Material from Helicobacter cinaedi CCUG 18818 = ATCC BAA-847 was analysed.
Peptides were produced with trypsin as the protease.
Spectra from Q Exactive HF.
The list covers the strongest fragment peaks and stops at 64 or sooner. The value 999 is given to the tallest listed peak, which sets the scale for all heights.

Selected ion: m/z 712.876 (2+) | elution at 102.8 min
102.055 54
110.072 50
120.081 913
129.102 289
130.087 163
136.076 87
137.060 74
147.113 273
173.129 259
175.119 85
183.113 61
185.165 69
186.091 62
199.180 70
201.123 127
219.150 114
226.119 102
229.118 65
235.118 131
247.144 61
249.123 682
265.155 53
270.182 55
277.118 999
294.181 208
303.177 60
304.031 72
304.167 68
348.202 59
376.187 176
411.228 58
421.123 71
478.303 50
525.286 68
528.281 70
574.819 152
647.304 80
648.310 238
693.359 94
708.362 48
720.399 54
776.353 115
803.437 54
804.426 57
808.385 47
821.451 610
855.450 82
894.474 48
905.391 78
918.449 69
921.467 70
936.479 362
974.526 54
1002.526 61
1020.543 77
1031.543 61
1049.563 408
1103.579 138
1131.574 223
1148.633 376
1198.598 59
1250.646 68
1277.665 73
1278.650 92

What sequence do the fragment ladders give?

The precursor at m/z 712.876, charge 2+, has a neutral mass of 1423.737 Da.

Reading from the C-terminal end, the y series starts at water plus a proton (19.018):
y1 147.113: +128.095 = K
y2 294.181: +147.068 = F
y? 708.362: +414.181 = residues not identified by this step
y? 821.451: +113.089 = L/I
y? 936.479: +115.028 = D
y? 1049.563: +113.084 = L/I
y? 1148.633: +99.070 = V
y? 1277.665: +129.032 = E
What is left from the last y ion to MH+: 147.08 = F

b ions, from the N-terminus, starting at a proton (1.007):
b2 277.118: +276.111 = perhaps E + F (order unknown)
b3 376.187: +99.069 = V
b? 1002.526: +626.339 = residues not identified by this step
b? 1131.574: +129.048 = E
The gap from the last b ion to the whole peptide (MH+, less water) is 275.16, which corresponds to perhaps F + K (order unknown)

From b 1002.526, y 708.362 and the neutral mass: 285.14 = perhaps E + R, or V + W (order unknown)

Reading, N- to C-terminus: FEVLDL(285.14 Da)EFK (unresolved stretches are given as masses). L = Leu or Ile.

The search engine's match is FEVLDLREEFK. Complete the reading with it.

RE accounts for the 285.14 gap (calc. 285.144).
Total: 1423.735 Da calculated, 1423.737 Da from the precursor.

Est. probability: 0.99
Peak labels: 102.055 -> Imm-E | 120.081 -> Imm-F | 129.102 -> y1-H2O | 130.087 -> y1-NH3 | 147.113 -> y1 | 201.123 -> internal EV-CO | 229.118 -> internal EV | 249.123 -> a2 | 277.118 -> b2 | 294.181 -> y2 | 376.187 -> b3 | 411.228 -> y6++ | 525.286 -> y8++ | 528.281 -> internal LREE | 574.819 -> y9++ | 708.362 -> y5 | 803.437 -> y6-H2O | 804.426 -> y6-NH3 | 821.451 -> y6 | 936.479 -> y7 | 974.526 -> a8 | 1002.526 -> b8 | 1031.543 -> y8-H2O | 1049.563 -> y8 | 1103.579 -> a9 | 1131.574 -> b9 | 1148.633 -> y9 | 1277.665 -> y10